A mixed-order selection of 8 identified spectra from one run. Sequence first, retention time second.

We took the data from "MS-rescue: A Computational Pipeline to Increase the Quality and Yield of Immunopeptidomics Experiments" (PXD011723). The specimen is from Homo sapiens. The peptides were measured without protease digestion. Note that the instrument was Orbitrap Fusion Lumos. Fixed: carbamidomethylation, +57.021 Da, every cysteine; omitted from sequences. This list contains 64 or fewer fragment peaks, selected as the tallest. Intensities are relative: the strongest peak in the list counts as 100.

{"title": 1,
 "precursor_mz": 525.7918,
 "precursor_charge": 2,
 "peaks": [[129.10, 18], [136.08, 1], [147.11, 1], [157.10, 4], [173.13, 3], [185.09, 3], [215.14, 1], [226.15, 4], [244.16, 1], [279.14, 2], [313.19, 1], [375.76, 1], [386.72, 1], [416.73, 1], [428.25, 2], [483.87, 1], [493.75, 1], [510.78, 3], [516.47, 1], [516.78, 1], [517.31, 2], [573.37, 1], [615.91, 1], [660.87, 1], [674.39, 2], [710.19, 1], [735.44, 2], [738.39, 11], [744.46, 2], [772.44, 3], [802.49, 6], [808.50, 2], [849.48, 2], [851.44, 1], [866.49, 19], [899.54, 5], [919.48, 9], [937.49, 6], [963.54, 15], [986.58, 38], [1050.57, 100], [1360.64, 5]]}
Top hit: SPKGRFVM[Oxidation]L, 99%
Ions assigned: {"precursor": 1050.57, "y7": 866.49, "y8": 963.54, "y6": 738.39, "b8": 919.48, "y7-CH4SO": 802.49, "y8-CH4SO": 899.54, "a2": 157.10, "b2": 185.09, "b7": 772.44, "y6-CH4SO": 674.39, "y2": 279.14, "y2-CH4SO": 215.14, "precursor-H2O²⁺": 516.78, "b3": 313.19, "b7²⁺": 386.72}
RT: 38.6 min

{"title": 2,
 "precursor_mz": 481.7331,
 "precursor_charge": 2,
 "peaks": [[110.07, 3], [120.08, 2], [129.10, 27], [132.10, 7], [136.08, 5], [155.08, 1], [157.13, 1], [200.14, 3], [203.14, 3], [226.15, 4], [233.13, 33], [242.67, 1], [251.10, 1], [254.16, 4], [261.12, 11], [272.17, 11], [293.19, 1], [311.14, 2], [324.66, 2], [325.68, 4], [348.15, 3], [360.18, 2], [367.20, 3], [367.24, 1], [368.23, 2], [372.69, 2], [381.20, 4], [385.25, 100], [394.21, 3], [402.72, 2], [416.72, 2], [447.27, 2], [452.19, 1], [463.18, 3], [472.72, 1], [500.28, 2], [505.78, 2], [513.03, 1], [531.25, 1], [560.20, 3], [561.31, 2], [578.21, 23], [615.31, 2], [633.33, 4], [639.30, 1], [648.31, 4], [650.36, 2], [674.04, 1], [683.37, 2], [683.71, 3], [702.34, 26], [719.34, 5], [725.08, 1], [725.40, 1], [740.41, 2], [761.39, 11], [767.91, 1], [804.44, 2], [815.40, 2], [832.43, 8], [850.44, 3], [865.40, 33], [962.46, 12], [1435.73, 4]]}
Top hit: PYSDDPRL, 99%
Ions assigned: {"y3": 385.25, "a2": 233.13, "y7": 865.40, "y6": 702.34, "b5": 578.21, "precursor": 962.46, "b2": 261.12, "y1": 132.10, "imm. Y": 136.08, "internal-PR": 254.16, "b4": 463.18, "b3": 348.15, "b5-H2O": 560.20, "y3-NH3": 368.23, "y5": 615.31, "y4": 500.28, "y3-H2O": 367.24, "precursor-H2O²⁺": 472.72, "internal-YS": 251.10}
RT: 43.0 min

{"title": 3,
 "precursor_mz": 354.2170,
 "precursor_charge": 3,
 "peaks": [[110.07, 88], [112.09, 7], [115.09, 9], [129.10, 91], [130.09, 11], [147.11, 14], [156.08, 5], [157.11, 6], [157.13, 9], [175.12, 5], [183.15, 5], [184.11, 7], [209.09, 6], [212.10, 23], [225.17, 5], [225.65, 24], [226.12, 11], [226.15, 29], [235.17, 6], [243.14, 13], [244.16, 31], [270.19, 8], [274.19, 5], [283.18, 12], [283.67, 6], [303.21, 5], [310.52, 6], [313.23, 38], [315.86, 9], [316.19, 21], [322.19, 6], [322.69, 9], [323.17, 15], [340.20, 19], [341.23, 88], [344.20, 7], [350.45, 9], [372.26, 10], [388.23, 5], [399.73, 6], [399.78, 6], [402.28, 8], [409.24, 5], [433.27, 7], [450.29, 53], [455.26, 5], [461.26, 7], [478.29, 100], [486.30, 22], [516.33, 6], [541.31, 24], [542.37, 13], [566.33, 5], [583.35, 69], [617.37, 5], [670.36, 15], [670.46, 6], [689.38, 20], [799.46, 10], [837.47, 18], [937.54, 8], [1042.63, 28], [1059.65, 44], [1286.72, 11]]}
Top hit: RLAHPNKPK, 99%
Ions assigned: {"b4": 478.29, "y1-H2O": 129.10, "b3": 341.23, "imm. H": 110.07, "y5": 583.35, "a4": 450.29, "a3": 313.23, "y2": 244.16, "y2-H2O": 226.15, "internal-PN": 212.10, "y4": 486.30, "b6": 689.38, "internal-PNK": 340.20, "y1": 147.11, "internal-NK": 243.14, "y1-NH3": 130.09, "y3": 372.26, "b2": 270.19, "internal-PN-CO": 184.11, "imm. R-NH3": 112.09, "b4-NH3": 461.26, "internal-LAH": 322.19, "y5-NH3²⁺": 283.67, "b7²⁺": 409.24, "y5-NH3": 566.33}
RT: 21.0 min

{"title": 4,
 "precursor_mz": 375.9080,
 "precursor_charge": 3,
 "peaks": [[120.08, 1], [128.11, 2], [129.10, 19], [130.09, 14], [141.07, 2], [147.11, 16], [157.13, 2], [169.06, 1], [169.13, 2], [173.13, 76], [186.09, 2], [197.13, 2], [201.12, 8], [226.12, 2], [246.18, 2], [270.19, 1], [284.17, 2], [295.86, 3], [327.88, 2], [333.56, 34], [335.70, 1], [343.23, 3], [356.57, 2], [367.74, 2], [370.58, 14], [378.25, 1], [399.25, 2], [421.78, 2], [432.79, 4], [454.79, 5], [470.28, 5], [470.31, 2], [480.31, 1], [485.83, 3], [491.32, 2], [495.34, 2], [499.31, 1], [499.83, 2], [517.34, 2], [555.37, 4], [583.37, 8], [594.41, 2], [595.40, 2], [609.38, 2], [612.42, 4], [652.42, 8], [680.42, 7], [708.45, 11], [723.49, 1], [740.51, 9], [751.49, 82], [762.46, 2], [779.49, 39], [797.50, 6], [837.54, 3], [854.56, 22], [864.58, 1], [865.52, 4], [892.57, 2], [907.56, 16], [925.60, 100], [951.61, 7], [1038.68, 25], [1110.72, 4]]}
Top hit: SLANKRLPVK, 99%
Ions assigned: {"y8": 925.60, "a2": 173.13, "y9": 1038.68, "y7": 854.56, "y1-H2O": 129.10, "y1": 147.11, "y1-NH3": 130.09, "y6": 740.51, "b2": 201.12, "y8-NH3²⁺": 454.79, "y5": 612.42, "y3": 343.23, "internal-PV-CO": 169.13, "internal-KRLP": 495.34, "y2": 246.18, "internal-AN": 186.09, "internal-PV": 197.13, "y6-NH3": 723.49, "internal-RL": 270.19, "b6²⁺": 335.70}
RT: 28.6 min

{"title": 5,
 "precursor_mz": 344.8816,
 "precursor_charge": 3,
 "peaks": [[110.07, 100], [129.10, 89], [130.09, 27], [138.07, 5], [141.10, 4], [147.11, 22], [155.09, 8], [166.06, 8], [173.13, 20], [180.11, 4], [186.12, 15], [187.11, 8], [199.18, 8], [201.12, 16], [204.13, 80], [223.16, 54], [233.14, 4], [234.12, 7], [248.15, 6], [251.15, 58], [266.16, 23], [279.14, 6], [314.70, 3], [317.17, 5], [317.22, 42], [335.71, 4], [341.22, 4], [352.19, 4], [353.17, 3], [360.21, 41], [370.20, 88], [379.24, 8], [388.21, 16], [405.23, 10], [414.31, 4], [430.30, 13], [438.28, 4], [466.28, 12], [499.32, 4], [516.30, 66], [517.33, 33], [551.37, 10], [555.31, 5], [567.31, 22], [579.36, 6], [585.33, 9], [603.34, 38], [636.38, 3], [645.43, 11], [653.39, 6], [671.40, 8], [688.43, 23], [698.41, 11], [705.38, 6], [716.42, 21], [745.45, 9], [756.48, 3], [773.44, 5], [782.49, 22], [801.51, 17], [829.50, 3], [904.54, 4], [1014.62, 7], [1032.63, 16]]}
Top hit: HIHKSLIGK, 99%
Ions assigned: {"imm. H": 110.07, "y1-H2O": 129.10, "b3-H2O": 370.20, "y2": 204.13, "b4": 516.30, "b2": 251.15, "a2": 223.16, "y3": 317.22, "a3": 360.21, "b5": 603.34, "y5": 517.33, "y1-NH3": 130.09, "internal-HK": 266.16, "a6": 688.43, "y7": 782.49, "y1": 147.11, "b6": 716.42, "internal-SL-CO": 173.13, "a7": 801.51, "precursor": 1032.63, "b3": 388.21, "internal-SL": 201.12, "y2-H2O": 186.12, "y4": 430.30, "internal-IHKS": 466.28, "y6": 645.43, "b6-H2O": 698.41, "b5-H2O": 585.33, "internal-IHK": 379.24, "y2-NH3": 187.11, "y5-H2O": 499.32, "b2-H2O": 233.14, "b7": 829.50, "y6-NH3²⁺": 314.70}
RT: 24.3 min

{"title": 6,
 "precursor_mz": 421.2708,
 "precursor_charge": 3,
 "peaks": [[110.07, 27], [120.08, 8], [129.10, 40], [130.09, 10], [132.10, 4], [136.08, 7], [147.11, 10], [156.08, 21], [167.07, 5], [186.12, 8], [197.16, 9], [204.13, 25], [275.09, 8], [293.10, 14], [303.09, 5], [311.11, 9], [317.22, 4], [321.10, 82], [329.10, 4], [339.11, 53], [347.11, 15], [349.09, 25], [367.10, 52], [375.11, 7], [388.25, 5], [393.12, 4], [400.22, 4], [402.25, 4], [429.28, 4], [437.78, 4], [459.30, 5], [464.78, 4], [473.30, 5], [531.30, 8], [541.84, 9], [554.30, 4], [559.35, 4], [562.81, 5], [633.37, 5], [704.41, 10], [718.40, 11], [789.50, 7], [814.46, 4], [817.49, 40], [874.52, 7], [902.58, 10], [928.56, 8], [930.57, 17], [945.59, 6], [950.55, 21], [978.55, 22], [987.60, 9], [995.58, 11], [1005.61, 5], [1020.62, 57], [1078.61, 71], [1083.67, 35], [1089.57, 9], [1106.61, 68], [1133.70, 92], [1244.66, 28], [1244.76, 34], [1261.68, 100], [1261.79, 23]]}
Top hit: KLYLRSIAIGK, 99%
Ions assigned: {"y10": 1133.70, "y9": 1020.62, "y1-H2O": 129.10, "y2": 204.13, "precursor": 1261.79, "y1": 147.11, "y1-NH3": 130.09, "b8-NH3": 928.56, "y2-H2O": 186.12, "imm. Y": 136.08, "b8": 945.59, "b8²⁺": 473.30, "y4": 388.25, "y3": 317.22, "b7²⁺": 437.78, "y8²⁺": 429.28, "b8-NH3²⁺": 464.78}
RT: 45.3 min

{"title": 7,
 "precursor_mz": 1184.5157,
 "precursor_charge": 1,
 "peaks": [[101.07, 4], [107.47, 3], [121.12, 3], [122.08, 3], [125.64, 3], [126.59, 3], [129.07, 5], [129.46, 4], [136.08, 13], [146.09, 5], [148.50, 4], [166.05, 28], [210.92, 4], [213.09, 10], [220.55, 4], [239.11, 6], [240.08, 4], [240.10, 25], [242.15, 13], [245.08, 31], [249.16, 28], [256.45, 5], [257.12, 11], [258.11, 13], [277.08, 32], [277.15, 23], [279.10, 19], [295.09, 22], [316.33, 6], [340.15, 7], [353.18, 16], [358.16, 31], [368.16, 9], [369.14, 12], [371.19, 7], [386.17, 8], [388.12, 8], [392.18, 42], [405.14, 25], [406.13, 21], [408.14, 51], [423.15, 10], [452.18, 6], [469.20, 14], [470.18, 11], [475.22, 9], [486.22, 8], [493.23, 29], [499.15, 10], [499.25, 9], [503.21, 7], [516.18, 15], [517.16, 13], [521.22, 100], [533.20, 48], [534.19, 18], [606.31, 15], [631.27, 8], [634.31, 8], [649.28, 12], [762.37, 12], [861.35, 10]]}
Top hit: IYDEIQQEM[Oxidation], 99%
Ions assigned: {"b4": 521.22, "internal-YDE": 408.14, "y4-H2O": 533.20, "b3": 392.18, "y2-H2O": 277.08, "internal-DEI": 358.16, "a4": 493.23, "y1": 166.05, "a2": 249.16, "y3-H2O": 405.14, "b2": 277.15, "y2": 295.09, "y4-NH3": 534.19, "internal-EIQ-H2O": 353.18, "a5": 606.31, "imm. Y": 136.08, "b6": 762.37, "y3": 423.15, "internal-QQE-H2O": 368.16, "internal-EIQQ": 499.25, "b5": 634.31, "internal-QQE": 386.17, "internal-DEIQ": 486.22, "b4-H2O": 503.21, "internal-EIQ": 371.19, "internal-DEI-H2O": 340.15, "imm. Q": 101.07}
RT: 53.9 min

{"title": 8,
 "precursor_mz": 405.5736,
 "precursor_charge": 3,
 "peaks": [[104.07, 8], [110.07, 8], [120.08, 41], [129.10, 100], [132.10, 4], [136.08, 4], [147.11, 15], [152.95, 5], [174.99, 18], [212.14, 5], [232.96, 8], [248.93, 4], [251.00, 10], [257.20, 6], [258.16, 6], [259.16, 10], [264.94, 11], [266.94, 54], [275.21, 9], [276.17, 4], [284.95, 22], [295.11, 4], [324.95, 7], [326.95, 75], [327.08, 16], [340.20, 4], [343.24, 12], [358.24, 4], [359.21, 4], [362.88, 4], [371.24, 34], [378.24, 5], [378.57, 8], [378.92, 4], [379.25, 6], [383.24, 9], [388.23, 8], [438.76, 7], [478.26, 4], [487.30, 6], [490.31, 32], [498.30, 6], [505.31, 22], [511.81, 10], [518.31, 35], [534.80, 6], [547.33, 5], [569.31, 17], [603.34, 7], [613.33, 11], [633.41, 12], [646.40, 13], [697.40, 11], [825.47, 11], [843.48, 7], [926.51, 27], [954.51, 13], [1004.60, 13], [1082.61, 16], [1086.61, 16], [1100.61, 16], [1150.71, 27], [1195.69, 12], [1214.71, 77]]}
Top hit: RTLFKFM[Oxidation]KK, 99%
Ions assigned: {"y1-H2O": 129.10, "precursor": 1214.71, "imm. F": 120.08, "b4": 518.31, "b3": 371.24, "a4": 490.31, "y4-CH4SO": 505.31, "y4": 569.31, "y1": 147.11, "b5": 646.40, "b8-CH4SO": 1004.60, "y5-CH4SO": 633.41, "a3": 343.24, "y5": 697.40, "y2": 275.21, "b6-H2O²⁺": 388.23, "b8²⁺": 534.80, "y2-H2O": 257.20, "b2": 258.16, "y3-CH4SO": 358.24}
RT: 29.3 min